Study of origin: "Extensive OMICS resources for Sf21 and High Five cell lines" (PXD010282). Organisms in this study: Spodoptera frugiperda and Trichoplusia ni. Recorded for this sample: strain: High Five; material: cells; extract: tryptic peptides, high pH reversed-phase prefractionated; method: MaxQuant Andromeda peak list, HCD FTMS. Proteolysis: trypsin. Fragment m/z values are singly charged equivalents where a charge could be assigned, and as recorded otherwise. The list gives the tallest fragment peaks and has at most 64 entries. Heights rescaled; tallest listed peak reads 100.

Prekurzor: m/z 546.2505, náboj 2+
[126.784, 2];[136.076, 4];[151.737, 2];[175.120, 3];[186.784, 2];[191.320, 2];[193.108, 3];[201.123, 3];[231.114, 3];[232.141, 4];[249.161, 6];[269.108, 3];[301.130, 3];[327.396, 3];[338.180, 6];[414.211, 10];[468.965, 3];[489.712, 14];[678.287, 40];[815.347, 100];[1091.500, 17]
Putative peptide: IYHMGEEGR
Est. probability: 99%
Lower-ranked matches: n/a
PTMs: none; Precursor mass error: -0.1 ppm; Cleavages seen: 5 of 8; Source protein: Uncharacterized protein LOC113491950 (LOC113491950, A0A7E5V9M9); Location: 498-506; Taxon: Trichoplusia ni; Measured neutral mass: 1090.486 Da
Labelled peaks: Y immonium at 136.08, y1 at 175.12, y2 at 232.14, a2 at 249.16, int. HM at 269.11, int. YH at 301.13, b3 at 414.21, y8^2 at 489.71, y6 at 678.29, y7 at 815.35, prec at 1091.50